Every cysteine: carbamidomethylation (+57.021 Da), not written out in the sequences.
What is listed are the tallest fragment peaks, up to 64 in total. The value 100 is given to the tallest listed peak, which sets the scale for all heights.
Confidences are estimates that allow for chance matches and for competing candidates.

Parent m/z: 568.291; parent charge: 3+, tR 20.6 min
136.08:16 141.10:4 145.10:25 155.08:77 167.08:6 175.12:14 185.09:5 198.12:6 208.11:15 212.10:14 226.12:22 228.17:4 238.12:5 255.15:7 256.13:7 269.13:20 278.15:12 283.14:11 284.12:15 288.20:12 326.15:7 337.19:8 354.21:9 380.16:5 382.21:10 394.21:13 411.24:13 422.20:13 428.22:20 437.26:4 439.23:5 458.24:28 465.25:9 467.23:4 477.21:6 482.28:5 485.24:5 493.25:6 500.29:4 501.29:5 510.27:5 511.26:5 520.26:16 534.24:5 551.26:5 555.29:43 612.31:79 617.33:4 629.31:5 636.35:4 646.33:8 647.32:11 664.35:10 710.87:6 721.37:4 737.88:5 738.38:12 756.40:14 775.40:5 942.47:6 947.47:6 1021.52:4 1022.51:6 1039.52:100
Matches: unassigned

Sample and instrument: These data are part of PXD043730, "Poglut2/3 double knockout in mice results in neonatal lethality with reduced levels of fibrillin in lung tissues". Species of origin: Mus musculus. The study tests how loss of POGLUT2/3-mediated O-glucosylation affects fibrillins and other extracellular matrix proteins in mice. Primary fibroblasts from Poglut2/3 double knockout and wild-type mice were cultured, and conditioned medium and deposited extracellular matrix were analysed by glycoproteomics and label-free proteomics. The proteins underwent trypsin digestion. Spectra were recorded on Q Exactive using HCD fragmentation.